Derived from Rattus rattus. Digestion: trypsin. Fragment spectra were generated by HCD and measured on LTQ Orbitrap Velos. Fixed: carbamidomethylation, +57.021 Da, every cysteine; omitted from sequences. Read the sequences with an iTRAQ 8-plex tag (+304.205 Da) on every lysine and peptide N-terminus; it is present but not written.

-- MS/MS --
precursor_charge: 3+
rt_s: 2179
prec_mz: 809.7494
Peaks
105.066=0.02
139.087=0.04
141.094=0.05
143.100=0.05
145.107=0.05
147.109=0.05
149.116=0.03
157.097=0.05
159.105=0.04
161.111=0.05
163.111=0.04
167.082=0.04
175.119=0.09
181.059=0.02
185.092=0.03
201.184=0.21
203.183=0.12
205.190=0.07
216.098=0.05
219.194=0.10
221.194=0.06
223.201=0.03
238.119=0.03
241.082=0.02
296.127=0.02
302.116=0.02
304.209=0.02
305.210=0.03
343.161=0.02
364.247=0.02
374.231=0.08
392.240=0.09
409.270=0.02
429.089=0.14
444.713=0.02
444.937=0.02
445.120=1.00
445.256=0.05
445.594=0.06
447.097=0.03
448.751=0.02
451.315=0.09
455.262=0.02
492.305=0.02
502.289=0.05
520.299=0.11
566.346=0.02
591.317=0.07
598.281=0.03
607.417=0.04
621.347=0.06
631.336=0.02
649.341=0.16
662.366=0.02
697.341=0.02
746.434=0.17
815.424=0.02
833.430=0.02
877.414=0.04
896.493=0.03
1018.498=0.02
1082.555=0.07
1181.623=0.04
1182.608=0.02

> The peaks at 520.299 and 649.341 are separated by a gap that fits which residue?
The step is 129.042; glutamate (E) has residue mass 129.043 and matches it.

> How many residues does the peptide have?
Number of residues: 17.

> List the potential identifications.
SQEPSAGGLDVGECEKR
Certainty: confident, 99%
Alternatives: none

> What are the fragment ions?
175.119: y1, 216.098: internal-SAG, 304.209: y2^2+, 305.210: cleaved tag, 343.161: internal-GGLD, 364.247: a1, 392.240: b1, 448.751: y4^2+, 492.305: a2, 502.289: b2-18, 520.299: b2, 591.317: y7^2+, 607.417: y2, 621.347: a3, 631.336: b3-18, 649.341: b3, 815.424: b5-18, 833.430: b5, 896.493: y4, 1018.498: b8, 1082.555: y6, 1181.623: y7, 1182.608: y7 M+1

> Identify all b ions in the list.
b1, b2, b3, b5 and b8.

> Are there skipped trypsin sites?
1, on the C-terminal side of K16.